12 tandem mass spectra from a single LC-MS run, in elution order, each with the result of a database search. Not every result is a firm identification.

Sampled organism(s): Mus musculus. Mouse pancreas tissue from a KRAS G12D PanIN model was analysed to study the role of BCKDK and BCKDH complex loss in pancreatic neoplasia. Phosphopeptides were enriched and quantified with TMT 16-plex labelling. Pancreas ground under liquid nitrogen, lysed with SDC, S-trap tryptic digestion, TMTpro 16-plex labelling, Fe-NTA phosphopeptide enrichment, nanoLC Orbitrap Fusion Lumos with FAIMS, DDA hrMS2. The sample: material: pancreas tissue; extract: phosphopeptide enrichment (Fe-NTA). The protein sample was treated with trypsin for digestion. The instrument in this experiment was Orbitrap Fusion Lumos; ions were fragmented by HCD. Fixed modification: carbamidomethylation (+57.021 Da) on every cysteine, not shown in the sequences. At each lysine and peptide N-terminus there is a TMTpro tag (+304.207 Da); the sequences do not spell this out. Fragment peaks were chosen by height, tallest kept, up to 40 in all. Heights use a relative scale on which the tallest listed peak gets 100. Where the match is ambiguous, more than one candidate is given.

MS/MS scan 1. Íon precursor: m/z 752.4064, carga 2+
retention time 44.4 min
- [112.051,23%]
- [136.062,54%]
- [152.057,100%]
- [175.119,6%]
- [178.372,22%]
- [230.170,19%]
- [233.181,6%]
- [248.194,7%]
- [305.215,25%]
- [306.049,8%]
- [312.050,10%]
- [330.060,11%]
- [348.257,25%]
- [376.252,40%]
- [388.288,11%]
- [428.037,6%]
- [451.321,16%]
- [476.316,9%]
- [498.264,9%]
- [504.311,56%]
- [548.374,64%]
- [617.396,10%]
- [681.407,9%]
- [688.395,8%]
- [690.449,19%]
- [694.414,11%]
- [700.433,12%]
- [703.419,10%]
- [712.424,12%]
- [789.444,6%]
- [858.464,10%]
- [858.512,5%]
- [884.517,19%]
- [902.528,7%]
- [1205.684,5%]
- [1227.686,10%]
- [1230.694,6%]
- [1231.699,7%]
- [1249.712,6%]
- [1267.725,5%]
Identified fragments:
451.321,y1
548.374,y2
376.252,b1
504.311,b2
688.395,b4
789.444,b5
617.396,y3-H3PO4
902.528,y6-H3PO4
858.464,b6-H3PO4
348.257,a1
476.316,a2
703.419,precursor-H3PO4++
305.215,tag ion
Peptide call: AQPSTS(+79.97)PK
Reliability: confident, 99%
Precursor neutral mass: 1502.798 Da

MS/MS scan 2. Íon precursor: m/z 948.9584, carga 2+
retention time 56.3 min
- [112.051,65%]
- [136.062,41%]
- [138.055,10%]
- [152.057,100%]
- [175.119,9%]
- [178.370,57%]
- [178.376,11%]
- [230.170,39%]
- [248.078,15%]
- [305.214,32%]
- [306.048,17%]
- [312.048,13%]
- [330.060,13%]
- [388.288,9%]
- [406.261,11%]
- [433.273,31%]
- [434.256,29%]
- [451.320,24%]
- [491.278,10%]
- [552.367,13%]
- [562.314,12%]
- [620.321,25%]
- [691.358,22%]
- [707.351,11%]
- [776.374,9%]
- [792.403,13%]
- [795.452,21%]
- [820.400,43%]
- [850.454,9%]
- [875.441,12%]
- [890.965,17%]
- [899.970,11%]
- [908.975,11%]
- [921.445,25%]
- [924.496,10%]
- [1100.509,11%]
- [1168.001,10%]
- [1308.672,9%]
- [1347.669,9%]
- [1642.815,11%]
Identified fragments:
451.320,y1
552.367,y2
795.452,y4
924.496,y5
434.256,b1
491.278,b2
620.321,b3
707.351,b4
776.374,b5-H3PO4
875.441,b6-H3PO4
406.261,a1
899.970,precursor-H3PO4++
305.214,tag ion
Peptide call: EGESS(+79.97)VENETK
Reliability: fairly confident, 95%
From protein: Caveolae-associated protein 2 (Cavin2, Q63918)
Precursor neutral mass: 1895.902 Da

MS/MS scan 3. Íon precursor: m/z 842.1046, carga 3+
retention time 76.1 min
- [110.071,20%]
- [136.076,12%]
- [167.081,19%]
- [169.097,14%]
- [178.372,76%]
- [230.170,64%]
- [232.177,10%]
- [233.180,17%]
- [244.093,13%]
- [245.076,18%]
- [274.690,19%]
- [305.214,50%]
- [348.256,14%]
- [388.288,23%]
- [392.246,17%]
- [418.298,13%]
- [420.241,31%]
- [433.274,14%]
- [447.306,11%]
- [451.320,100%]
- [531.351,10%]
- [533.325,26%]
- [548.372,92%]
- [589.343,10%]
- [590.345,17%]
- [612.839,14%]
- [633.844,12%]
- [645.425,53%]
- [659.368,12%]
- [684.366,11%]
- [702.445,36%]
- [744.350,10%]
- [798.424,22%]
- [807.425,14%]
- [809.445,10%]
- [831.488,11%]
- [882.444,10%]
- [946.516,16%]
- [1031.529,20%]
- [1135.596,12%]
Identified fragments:
451.320,y1
548.372,y2
274.690,y2++
645.425,y3
702.445,y4
831.488,y5
946.516,y6
420.241,b1
531.351,y2-NH3
633.844,b6-H3PO4++
684.366,b7-H3PO4++
798.424,b9-H3PO4++
392.246,a1
809.445,precursor-H3PO4+++
245.076,internal-DE
305.214,tag ion
Peptide call: DSKS(+79.97)EETLDEGPPK
Reliability: tentative, 50%
Runners-up: DS(+79.97)KSEETLDEGPPK [tentative, 45%]
Localization is not certain.
From protein: Peptidyl-prolyl cis-trans isomerase FKBP3 (Fkbp3, Q62446)
Precursor neutral mass: 2523.292 Da

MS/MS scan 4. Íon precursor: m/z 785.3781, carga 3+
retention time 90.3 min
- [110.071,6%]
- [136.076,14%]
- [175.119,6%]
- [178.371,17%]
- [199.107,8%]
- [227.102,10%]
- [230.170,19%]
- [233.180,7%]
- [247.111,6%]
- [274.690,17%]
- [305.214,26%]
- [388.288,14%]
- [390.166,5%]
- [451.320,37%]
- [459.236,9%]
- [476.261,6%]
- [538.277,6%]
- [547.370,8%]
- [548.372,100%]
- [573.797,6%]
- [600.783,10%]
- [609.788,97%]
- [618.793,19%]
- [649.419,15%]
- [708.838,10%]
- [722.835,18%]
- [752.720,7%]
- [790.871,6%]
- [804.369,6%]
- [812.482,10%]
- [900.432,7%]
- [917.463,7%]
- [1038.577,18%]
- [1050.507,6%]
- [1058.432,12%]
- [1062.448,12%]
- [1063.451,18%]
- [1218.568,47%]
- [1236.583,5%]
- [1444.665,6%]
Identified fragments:
451.320,y1
548.372,y2
274.690,y2++
649.419,y3
812.482,y4
1038.577,y6
790.871,y10-NH3++
917.463,b5-H3PO4
459.236,b5-H3PO4++
1218.568,b7-H3PO4
609.788,b7-H3PO4++
1444.665,b9-H3PO4
722.835,b9-H3PO4++
804.369,b10-H3PO4++
752.720,precursor-H3PO4+++
199.107,internal-TP
227.102,internal-PE
390.166,internal-PEY
136.076,immonium Y
305.214,tag ion
Peptide call: S(+79.97)REEEWDPEYTPK
Reliability: confident, 99%
From protein: Thyroid hormone receptor-associated protein 3 (Thrap3, Q569Z6)
Precursor neutral mass: 2353.112 Da

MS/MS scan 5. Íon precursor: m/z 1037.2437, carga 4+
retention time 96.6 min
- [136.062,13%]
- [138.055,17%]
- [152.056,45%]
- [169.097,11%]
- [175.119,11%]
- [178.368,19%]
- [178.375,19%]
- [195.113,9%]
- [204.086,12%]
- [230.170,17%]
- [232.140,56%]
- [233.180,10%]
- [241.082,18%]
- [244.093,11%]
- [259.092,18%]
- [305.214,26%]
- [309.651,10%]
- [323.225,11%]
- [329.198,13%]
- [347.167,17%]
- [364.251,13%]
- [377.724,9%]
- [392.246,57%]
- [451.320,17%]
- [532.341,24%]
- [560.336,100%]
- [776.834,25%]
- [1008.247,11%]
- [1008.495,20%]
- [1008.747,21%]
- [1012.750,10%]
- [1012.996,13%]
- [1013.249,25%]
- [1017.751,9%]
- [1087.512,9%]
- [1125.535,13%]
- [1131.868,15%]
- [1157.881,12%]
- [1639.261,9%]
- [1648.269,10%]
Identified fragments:
175.119,y1
232.140,y2
347.167,y3
309.651,y5++
776.834,y15++
392.246,b1
560.336,b3
364.251,a1
532.341,a3
1012.750,precursor-H3PO4++++
169.097,internal-PA
195.113,internal-PP
244.093,internal-GEG
305.214,tag ion
1012.996,precursor-H3PO4++++ isotope
1013.249,precursor-H3PO4++++ 2nd isotope
Peptide call: SPAPPPPAVFPAARPEPGEGLSS(+79.97)PAGGSYETGDRDDGR
Reliability: tentative, 50%
Runners-up: SPAPPPPAVFPAARPEPGEGLS(+79.97)SPAGGSYETGDRDDGR [doubtful, 5%]
Localization is not certain.
Precursor neutral mass: 4144.946 Da

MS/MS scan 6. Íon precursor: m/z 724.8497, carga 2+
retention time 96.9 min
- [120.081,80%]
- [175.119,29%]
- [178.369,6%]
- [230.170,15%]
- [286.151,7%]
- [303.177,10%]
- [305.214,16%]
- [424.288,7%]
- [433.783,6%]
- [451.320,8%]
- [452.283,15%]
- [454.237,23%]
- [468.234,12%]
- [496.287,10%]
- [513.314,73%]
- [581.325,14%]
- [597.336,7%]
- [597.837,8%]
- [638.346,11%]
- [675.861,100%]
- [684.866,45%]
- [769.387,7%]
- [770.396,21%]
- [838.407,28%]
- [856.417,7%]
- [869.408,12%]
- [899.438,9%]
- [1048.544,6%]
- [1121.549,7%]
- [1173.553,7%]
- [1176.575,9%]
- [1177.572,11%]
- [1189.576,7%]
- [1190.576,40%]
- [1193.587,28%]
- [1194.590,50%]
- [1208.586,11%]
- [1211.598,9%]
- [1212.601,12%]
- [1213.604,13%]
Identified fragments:
175.119,y1
303.177,y2
513.314,y4
452.283,b1
581.325,b2
638.346,b3
769.387,b4
286.151,y2-NH3
496.287,y4-NH3
770.396,y7-H3PO4
899.438,y8-H3PO4
838.407,b5-H3PO4
1048.544,b7-H3PO4
424.288,a1
675.861,precursor-H3PO4++
120.081,immonium F
305.214,tag ion
Peptide call: FEGMS(+79.97)PLQR
Reliability: confident, 99%
From protein: BolA-like protein 1 (Bola1, Q9D8S9)
Precursor neutral mass: 1447.685 Da

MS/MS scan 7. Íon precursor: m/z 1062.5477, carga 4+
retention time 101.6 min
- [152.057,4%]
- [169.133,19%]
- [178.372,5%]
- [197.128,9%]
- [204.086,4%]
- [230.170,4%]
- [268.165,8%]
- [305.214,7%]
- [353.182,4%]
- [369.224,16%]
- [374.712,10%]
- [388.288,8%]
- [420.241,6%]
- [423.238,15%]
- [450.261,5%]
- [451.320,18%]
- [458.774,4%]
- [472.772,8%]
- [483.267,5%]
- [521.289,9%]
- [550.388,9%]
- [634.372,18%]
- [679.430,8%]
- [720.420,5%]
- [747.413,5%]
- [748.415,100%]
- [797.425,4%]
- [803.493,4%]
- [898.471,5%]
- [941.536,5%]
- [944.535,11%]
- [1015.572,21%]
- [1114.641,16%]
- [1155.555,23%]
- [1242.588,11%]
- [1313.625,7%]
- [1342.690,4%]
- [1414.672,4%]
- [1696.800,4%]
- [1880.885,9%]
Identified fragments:
369.224,y3
483.267,y4
797.425,y7
898.471,y8
1155.555,y10
1242.588,y11
1313.625,y12
1414.672,y13
1696.800,y16
1880.885,y18
420.241,b1
521.289,b2
634.372,b3
748.415,b4
944.535,b6
1015.572,b7
1114.641,b8
720.420,a4
169.133,internal-PV-CO
197.128,internal-PV
268.165,internal-PVA
353.182,internal-PSPA
803.493,internal-PTATK
305.214,tag ion
Peptide call: DTLNPVAVPVSS(+79.97)PTATKPSPANTASPCTSNINPPR
Reliability: tentative, 60%
Runners-up: DTLNPVAVPVS(+79.97)SPTATKPSPANTASPCTSNINPPR [doubtful, 15%]; DTLNPVAVPVSSPTATKPS(+79.97)PANTASPCTSNINPPR [doubtful, 5%]; DTLNPVAVPVSSPT(+79.97)ATKPSPANTASPCTSNINPPR [doubtful, 5%]
Localization is not certain.
From protein: La-related protein 4 (Larp4, Q8BWW4)
Precursor neutral mass: 4246.162 Da

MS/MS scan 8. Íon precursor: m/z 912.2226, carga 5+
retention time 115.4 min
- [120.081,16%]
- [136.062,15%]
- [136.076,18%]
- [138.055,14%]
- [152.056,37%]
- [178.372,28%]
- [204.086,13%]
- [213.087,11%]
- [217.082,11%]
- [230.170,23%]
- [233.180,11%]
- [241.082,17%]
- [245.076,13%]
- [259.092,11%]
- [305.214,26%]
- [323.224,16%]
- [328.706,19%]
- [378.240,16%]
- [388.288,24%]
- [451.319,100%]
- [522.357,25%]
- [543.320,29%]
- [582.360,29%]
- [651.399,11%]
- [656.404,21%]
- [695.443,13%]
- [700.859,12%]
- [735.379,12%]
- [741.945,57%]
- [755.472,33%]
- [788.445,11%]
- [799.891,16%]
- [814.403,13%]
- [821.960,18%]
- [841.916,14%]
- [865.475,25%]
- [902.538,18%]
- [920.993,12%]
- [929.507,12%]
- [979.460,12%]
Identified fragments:
451.319,y1
582.360,y2
695.443,y3
741.945,y7++
821.960,y8++
865.475,y9++
929.507,y10++
543.320,b2
656.404,b3
328.706,b3++
755.472,b4
378.240,b4++
902.538,b5
920.993,y10-NH3++
700.859,b10-H3PO4++
217.082,internal-ES
241.082,internal-EE-H2O
259.092,internal-EE
788.445,internal-PEKE
120.081,immonium F
305.214,tag ion
Peptide call: THIVFAS(+79.97)DNESETEETS(+79.97)TQEQSCPEKELMK
Reliability: doubtful, 25%
Runners-up: THIVFAS(+79.97)DNES(+79.97)ETEETSTQEQSCPEKELMK [doubtful, 15%]; THIVFAS(+79.97)DNESETEET(+79.97)STQEQSCPEKELMK [doubtful, 15%]; THIVFAS(+79.97)DNESETEETST(+79.97)QEQSCPEKELMK [doubtful, 10%]
Localization is not certain.
Precursor neutral mass: 4556.077 Da

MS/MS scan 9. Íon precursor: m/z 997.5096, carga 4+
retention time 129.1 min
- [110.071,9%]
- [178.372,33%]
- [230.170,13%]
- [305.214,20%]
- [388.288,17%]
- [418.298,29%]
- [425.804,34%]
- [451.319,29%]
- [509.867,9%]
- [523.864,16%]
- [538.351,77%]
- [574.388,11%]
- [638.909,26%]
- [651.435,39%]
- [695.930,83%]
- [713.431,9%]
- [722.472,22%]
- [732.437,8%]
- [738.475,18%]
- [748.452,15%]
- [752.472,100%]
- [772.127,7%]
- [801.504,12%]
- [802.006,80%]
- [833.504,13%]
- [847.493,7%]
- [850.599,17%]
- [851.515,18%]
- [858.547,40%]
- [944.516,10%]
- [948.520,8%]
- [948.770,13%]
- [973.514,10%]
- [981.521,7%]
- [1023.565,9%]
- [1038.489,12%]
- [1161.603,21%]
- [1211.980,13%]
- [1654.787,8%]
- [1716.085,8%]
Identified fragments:
451.319,y1
538.351,y2
651.435,y3
722.472,y4
851.515,y5
1023.565,y7
418.298,b1
850.599,b2
425.804,b2++
523.864,b4++
574.388,b5++
638.909,b6++
695.930,b7++
752.472,b8++
802.006,b9++
1716.085,b10
858.547,b10++
713.431,b14+++
732.437,b15+++
833.504,y5-H2O
110.071,immonium H
305.214,tag ion
Peptide call: IKPVTENLVLPSHTGFCQS(+79.97)S(+79.97)GDEALSK
Reliability: doubtful, 20%
Runners-up: IKPVTENLVLPS(+79.97)HTGFCQSS(+79.97)GDEALSK [doubtful, 20%]; IKPVTENLVLPS(+79.97)HTGFCQS(+79.97)SGDEALSK [doubtful, 20%]; IKPVTENLVLPSHT(+79.97)GFCQSS(+79.97)GDEALSK [doubtful, 15%]
Localization is not certain.
Precursor neutral mass: 3986.009 Da

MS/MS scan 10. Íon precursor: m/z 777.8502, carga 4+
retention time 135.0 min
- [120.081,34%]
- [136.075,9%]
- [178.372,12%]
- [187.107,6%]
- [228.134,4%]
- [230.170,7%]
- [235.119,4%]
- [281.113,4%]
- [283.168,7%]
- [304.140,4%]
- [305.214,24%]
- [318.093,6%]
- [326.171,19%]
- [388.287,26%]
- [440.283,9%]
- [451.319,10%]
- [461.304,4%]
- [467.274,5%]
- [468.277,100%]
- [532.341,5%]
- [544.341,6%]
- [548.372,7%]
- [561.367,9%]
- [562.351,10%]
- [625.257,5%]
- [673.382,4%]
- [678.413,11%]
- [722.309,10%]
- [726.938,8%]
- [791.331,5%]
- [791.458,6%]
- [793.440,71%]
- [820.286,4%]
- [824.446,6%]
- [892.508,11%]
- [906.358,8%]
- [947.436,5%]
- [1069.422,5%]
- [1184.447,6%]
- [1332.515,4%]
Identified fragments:
820.286,y7
468.277,b1
678.413,b3
793.440,b4
892.508,b5
726.938,b7++
791.458,b8++
318.093,y3-H3PO4
625.257,y6-H3PO4
722.309,y7-H3PO4
440.283,a1
228.134,internal-VQ
235.119,internal-PH
326.171,internal-PLD
544.341,internal-KE-H2O
561.367,internal-QK
562.351,internal-KE
824.446,internal-KEFD
120.081,immonium F
136.075,immonium Y
305.214,tag ion
Peptide call: YPLDVQKEFDYDS(+79.97)PHGLDS(+79.97)D
Reliability: leaning, 75%
Runners-up: YPLDVQKEFDY(+79.97)DSPHGLDS(+79.97)D [doubtful, 10%]
Localization is not certain.
From protein: Probable RNA polymerase II nuclear localization protein SLC7A6OS (Slc7a6os, Q7TPE5)
Precursor neutral mass: 3107.372 Da

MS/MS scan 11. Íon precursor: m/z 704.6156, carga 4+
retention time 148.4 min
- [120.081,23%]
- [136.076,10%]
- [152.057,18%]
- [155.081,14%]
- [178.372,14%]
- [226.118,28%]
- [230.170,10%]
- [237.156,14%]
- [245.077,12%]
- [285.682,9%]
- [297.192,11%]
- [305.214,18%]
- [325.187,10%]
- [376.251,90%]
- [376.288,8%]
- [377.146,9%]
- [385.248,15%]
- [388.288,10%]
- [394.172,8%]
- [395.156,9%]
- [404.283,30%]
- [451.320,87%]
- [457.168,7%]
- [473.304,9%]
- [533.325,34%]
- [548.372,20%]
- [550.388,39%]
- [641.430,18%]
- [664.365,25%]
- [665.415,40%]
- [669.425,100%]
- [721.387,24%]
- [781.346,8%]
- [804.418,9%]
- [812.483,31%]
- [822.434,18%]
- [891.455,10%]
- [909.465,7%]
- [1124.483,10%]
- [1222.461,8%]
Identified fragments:
451.320,y1
550.388,y2
665.415,y3
812.483,y4
376.251,b1
473.304,b2
669.425,b4
641.430,a4
155.081,internal-PG
226.118,internal-PGA
245.077,internal-DE
325.187,internal-VPGA
120.081,immonium F
305.214,tag ion
Peptide call: APPVPGAVS(+79.97)GGSGEVDELFDVK
Reliability: tentative, 55%
Runners-up: APPVPGAVSGGS(+79.97)GEVDELFDVK [doubtful, 35%]
Localization is not certain.
From protein: Coatomer subunit epsilon (Cope, O89079)
Precursor neutral mass: 2814.433 Da

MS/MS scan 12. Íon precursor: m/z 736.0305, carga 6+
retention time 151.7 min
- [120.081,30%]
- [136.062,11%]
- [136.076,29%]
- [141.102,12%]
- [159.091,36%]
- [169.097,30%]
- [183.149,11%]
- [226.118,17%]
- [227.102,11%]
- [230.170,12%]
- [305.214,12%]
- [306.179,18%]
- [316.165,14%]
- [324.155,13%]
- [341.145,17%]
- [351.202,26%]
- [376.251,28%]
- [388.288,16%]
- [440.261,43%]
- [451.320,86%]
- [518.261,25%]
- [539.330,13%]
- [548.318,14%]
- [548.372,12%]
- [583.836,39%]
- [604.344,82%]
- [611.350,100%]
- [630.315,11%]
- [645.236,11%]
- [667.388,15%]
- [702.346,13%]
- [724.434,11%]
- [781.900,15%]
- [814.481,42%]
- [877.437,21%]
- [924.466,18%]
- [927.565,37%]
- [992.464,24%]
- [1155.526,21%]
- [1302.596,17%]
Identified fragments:
451.320,y1
611.350,y2
306.179,y2++
724.434,y3
376.251,b1
604.344,b3
814.481,b5
927.565,b6
324.155,internal-PPE
341.145,internal-PQD
518.261,internal-PPPPE
645.236,internal-PESSED
305.214,tag ion
Peptide call: APMPLLPS(+79.97)PPPPEPESSEDPISPPEPQDLSSSICK
Reliability: doubtful, 20%
Runners-up: APMPLLPSPPPPEPESSEDPISPPEPQDLSS(+79.97)SICK [doubtful, 15%]; APMPLLPSPPPPEPESSEDPISPPEPQDLSSS(+79.97)ICK [doubtful, 10%]; APMPLLPSPPPPEPESSEDPISPPEPQDLS(+79.97)SSICK [doubtful, 5%]
Localization is not certain.
Precursor neutral mass: 4410.139 Da